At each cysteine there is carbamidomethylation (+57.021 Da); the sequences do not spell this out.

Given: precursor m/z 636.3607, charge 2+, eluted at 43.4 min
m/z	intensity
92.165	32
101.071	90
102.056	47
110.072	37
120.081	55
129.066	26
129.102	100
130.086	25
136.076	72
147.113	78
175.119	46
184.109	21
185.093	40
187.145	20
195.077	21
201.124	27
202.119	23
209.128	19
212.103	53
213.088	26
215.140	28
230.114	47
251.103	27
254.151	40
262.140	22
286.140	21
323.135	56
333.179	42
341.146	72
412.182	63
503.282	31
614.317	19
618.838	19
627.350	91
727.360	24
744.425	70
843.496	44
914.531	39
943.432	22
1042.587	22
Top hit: QTQAVLQAVADK (prob. 99%)
Formula: C54H94N16O19
Theoretical neutral mass: 1270.6881 Da
Protein match: A-kinase anchor protein 12 (Akap12, Q9WTQ5)
Position in protein: 1017-1028
Measured neutral mass: 1270.707 Da
Annotated peaks: 147.113: y1, 262.140: y2, 333.179: y3, 503.282: y5, 744.425: y7, 843.496: y8, 914.531: y9, 1042.587: y10, 230.114: b2, 129.102: y1-18, 130.086: y1-17, 614.317: y6-17, 212.103: b2-18, 213.088: b2-17, 341.146: b3-17, 412.182: b4-17, 101.071: a1, 202.119: a2, 627.350: precursor-18^2+, 286.140: internal VAD

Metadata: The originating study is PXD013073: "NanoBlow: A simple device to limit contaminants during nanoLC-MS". Sampled organism(s): Mus musculus. The study tests a simple gas-curtain device (NanoBlow) that keeps contaminant ions out of the mass spectrometer inlet during nanoLC-MS. A mouse brain tryptic digest was injected repeatedly at two peptide loads to follow contaminant build-up and peptide identifications over many injections. Recorded for this sample: material: brain tryptic digest; dose: 100 ng peptide injected. Protease used: trypsin. Fragmentation: HCD; instrument: Q Exactive.